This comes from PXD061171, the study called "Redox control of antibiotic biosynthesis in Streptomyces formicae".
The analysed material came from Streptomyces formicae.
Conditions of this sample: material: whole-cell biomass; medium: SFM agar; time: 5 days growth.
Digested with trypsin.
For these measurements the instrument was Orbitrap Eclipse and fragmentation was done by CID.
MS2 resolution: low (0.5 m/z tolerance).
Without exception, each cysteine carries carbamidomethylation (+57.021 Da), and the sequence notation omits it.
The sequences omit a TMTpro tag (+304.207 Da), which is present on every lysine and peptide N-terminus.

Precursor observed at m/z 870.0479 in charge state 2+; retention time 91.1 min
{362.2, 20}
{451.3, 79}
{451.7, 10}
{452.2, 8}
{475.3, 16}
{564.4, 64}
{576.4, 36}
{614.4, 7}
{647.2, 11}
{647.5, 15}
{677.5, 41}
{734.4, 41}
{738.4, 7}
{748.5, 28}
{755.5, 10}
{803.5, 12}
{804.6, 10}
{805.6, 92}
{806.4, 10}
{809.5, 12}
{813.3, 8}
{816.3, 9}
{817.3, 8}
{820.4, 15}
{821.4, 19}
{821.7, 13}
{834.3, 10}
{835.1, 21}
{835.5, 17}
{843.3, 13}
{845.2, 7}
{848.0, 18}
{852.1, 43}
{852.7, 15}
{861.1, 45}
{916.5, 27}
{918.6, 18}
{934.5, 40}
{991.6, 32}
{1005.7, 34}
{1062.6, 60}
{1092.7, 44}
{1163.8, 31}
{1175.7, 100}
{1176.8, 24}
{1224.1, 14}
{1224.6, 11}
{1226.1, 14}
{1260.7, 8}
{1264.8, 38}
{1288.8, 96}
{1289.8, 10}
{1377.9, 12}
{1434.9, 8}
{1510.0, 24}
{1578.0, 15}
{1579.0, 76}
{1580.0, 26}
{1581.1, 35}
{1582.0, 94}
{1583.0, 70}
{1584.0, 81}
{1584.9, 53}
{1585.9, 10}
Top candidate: GLTASSLGALLK
Chance of being right: 99%
Formula: C66[13C]14H141N15[15N]4O22
Calculated mass: 1738.0850 Da
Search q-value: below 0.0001
Assignments:
362.2,b1
451.3,y1
475.3,b2
564.4,y2
576.4,b3
647.5,b4
677.5,y3
734.4,b5
748.5,y4
803.5,b6-18
805.6,y5
821.4,b6
861.1,parent-18^2
916.5,b7-18
918.6,y6
934.5,b7
991.6,b8
1005.7,y7
1062.6,b9
1092.7,y8
1163.8,y9
1175.7,b10
1176.8,b10 13C
1260.7,a11
1264.8,y10
1288.8,b11
1289.8,b11 13C
1377.9,y11